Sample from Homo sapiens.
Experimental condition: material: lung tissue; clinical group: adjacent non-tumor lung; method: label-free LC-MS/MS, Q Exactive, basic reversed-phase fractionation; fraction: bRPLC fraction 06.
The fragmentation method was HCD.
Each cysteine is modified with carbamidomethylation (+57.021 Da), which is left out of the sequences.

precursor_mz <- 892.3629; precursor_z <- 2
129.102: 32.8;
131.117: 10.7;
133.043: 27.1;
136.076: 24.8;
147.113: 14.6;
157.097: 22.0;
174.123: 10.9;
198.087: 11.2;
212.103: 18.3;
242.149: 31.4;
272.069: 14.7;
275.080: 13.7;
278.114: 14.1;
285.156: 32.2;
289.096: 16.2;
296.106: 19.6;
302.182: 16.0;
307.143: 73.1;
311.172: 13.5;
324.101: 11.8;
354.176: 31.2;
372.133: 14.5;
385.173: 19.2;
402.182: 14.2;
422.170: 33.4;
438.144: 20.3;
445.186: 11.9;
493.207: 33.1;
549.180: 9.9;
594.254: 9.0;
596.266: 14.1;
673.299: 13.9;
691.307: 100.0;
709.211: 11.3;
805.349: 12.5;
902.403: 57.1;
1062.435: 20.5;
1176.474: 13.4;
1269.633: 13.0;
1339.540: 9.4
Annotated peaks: y1 +K at 147.113, y2 +C at 307.143, y3 +D at 422.170, y4 +A at 493.207, y5 +T at 594.254, y6 +P at 691.307, y7 +N at 805.349, y8 +P at 902.403, y9 +C at 1062.435, y10 +N at 1176.474, y11 +Y at 1339.540, b1 +(+43.01)-L at 157.097, b2 +Q at 285.156, b3 +C at 445.186, y6-H2O at 673.299, a1 at 129.102, internal PN at 212.103, internal NC at 275.080, internal YN at 278.114, internal QC at 289.096, internal CY-CO at 296.106, internal CY at 324.101, internal NCP at 372.133, internal PTAD at 385.173, internal CYN at 438.144, internal PNPTAD at 596.266, immonium C(cam) at 133.043, immonium Y at 136.076
Call: (+43.01)-LQCYNCPNPTADCK
Match probability: 0.99
Modified residues: carbamylation on the N-terminus
Formula: C71H110N22O26S3
Monoisotopic mass: 1782.7124 Da
Precursor error: -0.6 ppm
Share of listed intensity explained: 79%
Protein match: CD59 glycoprotein (CD59, P13987)
Residues: 26-39
Protein's organism: Homo sapiens
Precursor neutral mass: 1782.711 Da
Order not fixed by the main ion series: none